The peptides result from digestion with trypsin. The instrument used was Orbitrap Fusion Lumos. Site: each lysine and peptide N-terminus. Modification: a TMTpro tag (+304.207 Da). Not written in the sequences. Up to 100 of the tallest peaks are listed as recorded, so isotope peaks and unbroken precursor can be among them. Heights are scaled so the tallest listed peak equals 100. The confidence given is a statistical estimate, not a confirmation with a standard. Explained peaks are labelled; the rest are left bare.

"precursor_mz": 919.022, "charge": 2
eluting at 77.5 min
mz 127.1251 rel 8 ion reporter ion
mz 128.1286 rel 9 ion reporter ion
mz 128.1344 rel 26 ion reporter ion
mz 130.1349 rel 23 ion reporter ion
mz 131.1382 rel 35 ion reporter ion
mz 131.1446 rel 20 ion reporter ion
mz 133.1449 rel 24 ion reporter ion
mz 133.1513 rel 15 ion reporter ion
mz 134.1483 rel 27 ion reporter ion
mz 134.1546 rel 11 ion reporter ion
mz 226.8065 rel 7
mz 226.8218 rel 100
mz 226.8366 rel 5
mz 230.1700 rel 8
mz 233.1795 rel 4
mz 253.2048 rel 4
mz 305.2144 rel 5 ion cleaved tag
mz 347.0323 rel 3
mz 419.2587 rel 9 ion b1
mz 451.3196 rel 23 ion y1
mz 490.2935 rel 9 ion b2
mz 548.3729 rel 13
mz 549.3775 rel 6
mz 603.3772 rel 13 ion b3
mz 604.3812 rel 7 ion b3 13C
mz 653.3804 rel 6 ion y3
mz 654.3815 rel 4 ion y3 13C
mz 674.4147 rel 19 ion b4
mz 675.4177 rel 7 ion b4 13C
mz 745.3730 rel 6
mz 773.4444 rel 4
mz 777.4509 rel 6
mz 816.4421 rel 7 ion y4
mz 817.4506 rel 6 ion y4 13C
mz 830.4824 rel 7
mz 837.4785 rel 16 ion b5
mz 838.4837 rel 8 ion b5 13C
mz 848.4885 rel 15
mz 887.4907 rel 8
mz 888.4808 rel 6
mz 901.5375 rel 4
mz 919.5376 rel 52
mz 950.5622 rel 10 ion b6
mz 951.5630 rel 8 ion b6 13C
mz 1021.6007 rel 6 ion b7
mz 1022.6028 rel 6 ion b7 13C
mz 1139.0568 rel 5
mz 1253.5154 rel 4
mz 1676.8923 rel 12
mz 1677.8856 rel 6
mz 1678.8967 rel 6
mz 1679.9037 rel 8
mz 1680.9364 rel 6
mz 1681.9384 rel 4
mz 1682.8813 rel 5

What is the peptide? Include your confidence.
NALAYLAYSDK
Estimated confidence: high, 99%
Close rivals: -

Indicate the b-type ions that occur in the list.
b1, b2, b3, b4, b5, b6 and b7.

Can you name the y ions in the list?
y1, y3 and y4.